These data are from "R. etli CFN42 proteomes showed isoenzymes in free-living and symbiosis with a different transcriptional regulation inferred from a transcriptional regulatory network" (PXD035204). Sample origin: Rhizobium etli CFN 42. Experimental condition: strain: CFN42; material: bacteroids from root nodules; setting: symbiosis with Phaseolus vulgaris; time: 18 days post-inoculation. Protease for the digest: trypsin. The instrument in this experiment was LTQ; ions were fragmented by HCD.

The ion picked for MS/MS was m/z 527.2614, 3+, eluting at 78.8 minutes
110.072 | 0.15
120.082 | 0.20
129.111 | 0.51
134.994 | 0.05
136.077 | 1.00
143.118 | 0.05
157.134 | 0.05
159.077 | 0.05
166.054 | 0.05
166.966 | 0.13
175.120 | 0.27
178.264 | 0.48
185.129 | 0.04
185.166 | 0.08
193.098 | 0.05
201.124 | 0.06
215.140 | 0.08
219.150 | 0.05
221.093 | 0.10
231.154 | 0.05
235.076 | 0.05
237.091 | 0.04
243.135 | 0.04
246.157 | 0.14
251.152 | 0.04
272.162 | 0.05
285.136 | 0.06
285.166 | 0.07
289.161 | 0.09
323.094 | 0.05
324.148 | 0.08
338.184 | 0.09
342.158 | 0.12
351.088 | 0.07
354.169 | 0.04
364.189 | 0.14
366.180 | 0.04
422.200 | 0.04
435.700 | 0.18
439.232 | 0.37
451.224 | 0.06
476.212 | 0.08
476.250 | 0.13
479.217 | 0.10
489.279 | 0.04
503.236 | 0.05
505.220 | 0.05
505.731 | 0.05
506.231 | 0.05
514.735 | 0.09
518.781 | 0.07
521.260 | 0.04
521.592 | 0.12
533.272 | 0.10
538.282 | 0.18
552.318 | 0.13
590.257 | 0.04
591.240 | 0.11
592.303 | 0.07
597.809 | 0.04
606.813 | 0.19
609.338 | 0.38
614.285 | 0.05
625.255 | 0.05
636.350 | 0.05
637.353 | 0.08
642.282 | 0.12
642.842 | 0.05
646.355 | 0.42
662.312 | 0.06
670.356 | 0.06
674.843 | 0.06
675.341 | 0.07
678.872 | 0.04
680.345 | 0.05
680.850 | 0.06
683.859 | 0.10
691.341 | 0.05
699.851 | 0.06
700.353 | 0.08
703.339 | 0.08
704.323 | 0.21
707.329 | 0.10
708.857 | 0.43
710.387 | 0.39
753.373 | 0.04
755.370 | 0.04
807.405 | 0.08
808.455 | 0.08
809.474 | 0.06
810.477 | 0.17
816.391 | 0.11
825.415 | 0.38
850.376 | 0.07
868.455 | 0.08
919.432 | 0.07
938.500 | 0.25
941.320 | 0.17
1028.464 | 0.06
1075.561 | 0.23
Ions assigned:
| m/z | ion |
|---|---|
| 110.072 | imm. H |
| 120.082 | imm. F |
| 136.077 | imm. Y |
| 159.077 | internal TG |
| 175.120 | y1 |
| 193.098 | a2 |
| 215.140 | internal LT |
| 221.093 | b2 |
| 251.152 | internal HL |
| 272.162 | internal TGL |
| 285.136 | internal FH |
| 338.184 | y2 |
| 342.158 | internal GFH |
| 366.180 | internal HLD |
| 435.700 | b7^2 |
| 439.232 | y3 |
| 479.217 | internal GFHH |
| 503.236 | internal HHLD |
| 505.220 | b4 |
| 505.731 | b9-H2O^2 |
| 506.231 | b9-H2O^2+i |
| 514.735 | b9^2 |
| 521.260 | precursor-H2O^3 |
| 521.592 | precursor-NH3^3 |
| 538.282 | y9^2 |
| 552.318 | y4 |
| 597.809 | y10-H2O^2 |
| 606.813 | y10^2 |
| 609.338 | y5 |
| 614.285 | a5 |
| 642.282 | b5 |
| 680.345 | y11^2 |
| 680.850 | y11^2+i |
| 699.851 | y12-H2O^2 |
| 700.353 | y12-H2O^2+i |
| 703.339 | b12^2 |
| 708.857 | y12^2 |
| 710.387 | y6 |
| 755.370 | b6 |
| 807.405 | y7-H2O |
| 825.415 | y7 |
| 938.500 | y8 |
| 1028.464 | b9 |
| 1075.561 | y9 |
Leading candidate: YGFHHLDTGLTYR, almost certain
Modifications: none
Molecular formula: C73H102N20O20
Theoretical neutral mass: 1578.7579 Da
Precursor mass error: +2.8 ppm
Matched intensity: 55%
Protein: Cytidylate kinase (cmk, Q2KE12)
Position in protein: 72-84
Species: Rhizobium etli
Order not shown by the fragments: none